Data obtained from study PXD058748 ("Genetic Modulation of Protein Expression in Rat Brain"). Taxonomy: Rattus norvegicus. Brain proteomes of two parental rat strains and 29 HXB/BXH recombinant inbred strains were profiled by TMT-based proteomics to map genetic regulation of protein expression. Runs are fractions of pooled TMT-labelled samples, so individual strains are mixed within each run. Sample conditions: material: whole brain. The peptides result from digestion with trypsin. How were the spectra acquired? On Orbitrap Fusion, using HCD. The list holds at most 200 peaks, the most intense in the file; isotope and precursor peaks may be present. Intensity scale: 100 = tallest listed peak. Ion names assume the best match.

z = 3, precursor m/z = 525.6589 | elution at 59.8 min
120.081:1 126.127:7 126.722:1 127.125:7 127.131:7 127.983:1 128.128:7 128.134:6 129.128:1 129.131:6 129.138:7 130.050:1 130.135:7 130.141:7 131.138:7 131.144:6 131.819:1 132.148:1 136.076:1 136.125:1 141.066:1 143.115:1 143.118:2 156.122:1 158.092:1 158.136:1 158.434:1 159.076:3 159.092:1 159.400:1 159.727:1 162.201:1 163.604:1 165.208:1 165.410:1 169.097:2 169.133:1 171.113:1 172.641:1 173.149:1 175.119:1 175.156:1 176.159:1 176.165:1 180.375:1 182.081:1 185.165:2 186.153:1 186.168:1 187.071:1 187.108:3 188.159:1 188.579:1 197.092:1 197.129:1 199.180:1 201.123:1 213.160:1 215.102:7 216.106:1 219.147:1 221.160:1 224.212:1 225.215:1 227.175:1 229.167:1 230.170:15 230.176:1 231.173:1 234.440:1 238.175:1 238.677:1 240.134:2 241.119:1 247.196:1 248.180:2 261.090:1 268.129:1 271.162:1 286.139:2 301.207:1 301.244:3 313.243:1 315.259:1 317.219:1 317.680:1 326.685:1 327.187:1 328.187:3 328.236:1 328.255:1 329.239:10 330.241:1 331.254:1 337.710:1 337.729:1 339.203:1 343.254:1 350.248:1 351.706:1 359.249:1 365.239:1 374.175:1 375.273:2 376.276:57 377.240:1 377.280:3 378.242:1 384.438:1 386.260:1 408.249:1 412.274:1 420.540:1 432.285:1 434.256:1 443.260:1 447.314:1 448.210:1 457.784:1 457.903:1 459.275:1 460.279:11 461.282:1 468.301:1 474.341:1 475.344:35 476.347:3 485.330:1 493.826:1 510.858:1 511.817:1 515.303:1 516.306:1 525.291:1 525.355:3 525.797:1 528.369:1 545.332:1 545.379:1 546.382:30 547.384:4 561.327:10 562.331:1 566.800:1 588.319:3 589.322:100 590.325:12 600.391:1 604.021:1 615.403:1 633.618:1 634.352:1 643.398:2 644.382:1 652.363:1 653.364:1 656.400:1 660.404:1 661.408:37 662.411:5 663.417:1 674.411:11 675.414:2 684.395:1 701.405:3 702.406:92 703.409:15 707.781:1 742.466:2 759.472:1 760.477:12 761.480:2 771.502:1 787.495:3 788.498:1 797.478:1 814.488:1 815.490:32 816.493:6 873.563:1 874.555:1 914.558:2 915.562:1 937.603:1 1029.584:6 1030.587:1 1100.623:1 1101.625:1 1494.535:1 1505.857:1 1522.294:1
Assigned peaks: 126.127 = reporter ion | 127.125 = reporter ion | 127.131 = reporter ion | 128.128 = reporter ion | 128.134 = reporter ion | 129.128 = reporter ion | 129.131 = reporter ion | 129.138 = reporter ion | 130.135 = reporter ion | 130.141 = reporter ion | 131.138 = reporter ion | 131.144 = reporter ion | 132.148 = reporter ion iso1 | 143.118 = internal-AV-CO | 159.076 = internal-DA-CO | 171.113 = internal-AV | 185.165 = internal-IV-CO | 186.168 = internal-IV-CO iso1 | 187.071 = internal-DA | 187.108 = internal-VD-CO | 199.180 = internal-II-CO | 213.160 = internal-IV | 215.102 = internal-VD | 216.106 = internal-VD iso1 | 227.175 = internal-II | 230.170 = cleaved tag | 231.173 = cleaved tag iso1 | 238.175 = y2 2+ | 238.677 = y2 2+ iso1 | 261.090 = internal-ME | 286.139 = internal-VDA | 301.244 = a1 | 328.187 = internal-IVD | 329.239 = b1 | 330.241 = b1 iso1 | 359.249 = y1-NH3 | 374.175 = internal-MEI | 376.276 = y1 | 377.280 = y1 iso1 | 432.285 = a2 | 460.279 = b2 | 461.282 = b2 iso1 | 475.344 = y2 | 476.347 = y2 iso1 | 493.826 = y7 2+ | 528.369 = y3-H2O | 546.382 = y3 | 547.384 = y3 iso1 | 561.327 = a3 | 562.331 = a3 iso1 | 589.322 = b3 | 590.325 = b3 iso1 | 643.398 = y4-H2O | 644.382 = y4-NH3 | 661.408 = y4 | 662.411 = y4 iso1 | 663.417 = y4 iso2 | 674.411 = a4 | 675.414 = a4 iso1 | 684.395 = b4-H2O | 702.406 = b4 | 703.409 = b4 iso1 | 742.466 = y5-H2O | 760.477 = y5 | 761.480 = y5 iso1 | 787.495 = a5 | 788.498 = a5 iso1 | 797.478 = b5-H2O | 815.490 = b5 | 816.493 = b5 iso1 | 873.563 = y6 | 914.558 = b6 | 915.562 = b6 iso1 | 1029.584 = b7 | 1030.587 = b7 iso1 | 1100.623 = b8 | 1101.625 = b8 iso1
Leading candidate: [TMT6plex]-VMEIIVDAVK[TMT6plex]
How sure: high
Close rivals: nothing close
Mods: a TMT 6/10/11-plex tag on the N-terminus and a TMT 6/10/11-plex tag on K10; Formula: C66[13C]8H129N13[15N]2O19S; Calculated mass: 1573.9519 Da; Cleavages seen: 9 of 9; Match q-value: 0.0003; Organism: Rattus norvegicus; Order not fixed by the main ion series: none